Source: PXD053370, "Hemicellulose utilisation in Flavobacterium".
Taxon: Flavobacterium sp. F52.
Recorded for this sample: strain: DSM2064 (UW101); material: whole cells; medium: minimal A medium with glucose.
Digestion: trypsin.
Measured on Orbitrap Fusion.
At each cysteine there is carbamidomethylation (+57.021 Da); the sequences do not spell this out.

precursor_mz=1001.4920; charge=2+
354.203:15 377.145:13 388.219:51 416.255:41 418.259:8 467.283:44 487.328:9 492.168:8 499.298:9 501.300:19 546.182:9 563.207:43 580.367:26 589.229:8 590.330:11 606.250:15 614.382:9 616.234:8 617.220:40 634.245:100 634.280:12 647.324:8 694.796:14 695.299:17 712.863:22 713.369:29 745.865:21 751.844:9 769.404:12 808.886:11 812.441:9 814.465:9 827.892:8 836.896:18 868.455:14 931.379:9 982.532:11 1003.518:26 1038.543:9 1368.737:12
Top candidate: DNFDAAPEAASVEALIGLAQ - fairly high, 90%
Modifications: none | Calculated monoisotopic mass: 2000.9691 Da | Precursor mass error: +0.2 ppm | Matched intensity: 45% | Bonds covered: 9 of 19 | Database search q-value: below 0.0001 | Order not shown by the fragments: D1-F3, P7-A9, A10-V12, E13-A14, G17-Q20
Peak labels: b3+ = 377.15 | y4+ = 388.22 | b4+ = 492.17 | y5+ = 501.30 | b5-NH3+ = 546.18 | b5+ = 563.21 | a6+ = 606.25 | y6+ = 614.38 | b6-H2O+ = 616.23 | b6-NH3+ = 617.22 | b6+ = 634.25 | y8+ = 814.47 | b9+ = 931.38 | y14+ = 1368.74